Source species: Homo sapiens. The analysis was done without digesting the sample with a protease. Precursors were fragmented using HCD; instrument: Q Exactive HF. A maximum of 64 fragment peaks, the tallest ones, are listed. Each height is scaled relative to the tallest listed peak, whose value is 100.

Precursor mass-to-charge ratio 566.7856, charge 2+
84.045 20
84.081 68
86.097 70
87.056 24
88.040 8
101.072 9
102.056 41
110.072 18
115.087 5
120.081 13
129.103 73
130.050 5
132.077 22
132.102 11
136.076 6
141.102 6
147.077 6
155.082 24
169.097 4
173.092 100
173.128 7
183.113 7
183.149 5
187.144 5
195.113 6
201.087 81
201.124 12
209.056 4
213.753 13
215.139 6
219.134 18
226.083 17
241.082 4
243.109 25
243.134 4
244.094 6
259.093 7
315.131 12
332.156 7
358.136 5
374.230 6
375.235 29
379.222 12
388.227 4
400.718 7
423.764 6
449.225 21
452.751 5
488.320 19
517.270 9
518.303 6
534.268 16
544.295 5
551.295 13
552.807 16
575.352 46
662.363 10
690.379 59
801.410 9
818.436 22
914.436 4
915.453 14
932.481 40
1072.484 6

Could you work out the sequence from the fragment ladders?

Precursor m/z 566.7856 at 2+ works out to 1131.557 Da neutral mass.

Series: y; read from: C-terminus; start: water plus a proton (19.018):
y1 132.102: +113.084 = L/I
y2 219.134: +87.032 = S
y3 375.235: +156.101 = R
y4 488.320: +113.085 = L/I
y5 575.352: +87.032 = S
y6 690.379: +115.027 = D
y7 818.436: +128.057 = Q
y8 932.481: +114.045 = N
How far from the last y ion to MH+? 200.08 = a gap that may be A + E (this step gives no order)

b series, N-terminal end first, starting from the mass of a proton (1.007):
b2 201.087: +200.080 = a gap that may be A + E, or C + P (this step gives no order)
b3 315.131: +114.044 = N
b ion 914.436: +599.305 = a gap (residues unknown)
MH+ - H2O - last b ion: 200.12 = a gap that may be L/I + S, or T + V (this step gives no order)

Combined: [200.080]NQDSLRSL. These steps give only the mass of each gap. I and L are not distinguished.

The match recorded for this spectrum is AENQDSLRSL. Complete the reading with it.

Gap 200.080 -> AE (200.080)
Peptide mass: 1131.552 Da (calculated).

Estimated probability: 99%
Assigned peaks: 84.045 [E-H2O immonium]; 86.097 [L/I immonium]; 87.056 [N immonium]; 88.040 [D immonium]; 101.072 [Q immonium]; 102.056 [E immonium]; 132.102 [y1]; 173.092 [a2]; 201.087 [b2]; 201.124 [y2-H2O]; 219.134 [y2]; 226.083 [int EN-H2O]; 243.109 [int NQ]; 244.094 [int EN]; 315.131 [b3]; 358.136 [int NQD]; 375.235 [y3]; 400.718 [y7-H2O++]; 488.320 [y4]; 575.352 [y5]; 690.379 [y6]; 801.410 [y7-NH3]; 818.436 [y7]; 914.436 [b8]; 915.453 [y8-NH3]; 932.481 [y8]